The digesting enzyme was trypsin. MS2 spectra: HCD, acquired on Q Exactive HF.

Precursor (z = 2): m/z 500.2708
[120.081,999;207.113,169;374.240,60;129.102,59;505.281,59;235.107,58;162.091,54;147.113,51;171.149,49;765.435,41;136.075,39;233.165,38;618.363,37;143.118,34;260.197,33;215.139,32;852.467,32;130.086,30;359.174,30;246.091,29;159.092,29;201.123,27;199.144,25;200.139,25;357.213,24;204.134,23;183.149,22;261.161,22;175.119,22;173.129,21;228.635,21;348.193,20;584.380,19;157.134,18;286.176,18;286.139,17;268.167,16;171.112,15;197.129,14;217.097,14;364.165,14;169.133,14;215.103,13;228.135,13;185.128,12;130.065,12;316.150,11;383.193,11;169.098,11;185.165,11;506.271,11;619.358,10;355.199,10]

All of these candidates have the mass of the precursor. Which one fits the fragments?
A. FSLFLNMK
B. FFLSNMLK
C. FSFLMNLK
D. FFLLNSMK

The answer is FSFLMNLK, option C.

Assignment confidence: near certain
Peak identities: {"imm F": 120.081, "y1-H2O": 129.102, "y1-NH3": 130.086, "y1": 147.113, "internal-NL-CO": 200.139, "a2": 207.113, "b2-H2O": 217.097, "internal-NL": 228.135, "internal-FL-CO": 233.165, "b2": 235.107, "internal-MN": 246.091, "y2": 260.197, "internal-FL": 261.161, "internal-SFL": 348.193, "y3-NH3": 357.213, "internal-LMN": 359.174, "b3-H2O": 364.165, "y3": 374.240, "y4": 505.281, "y5": 618.363, "y6": 765.435, "y7": 852.467}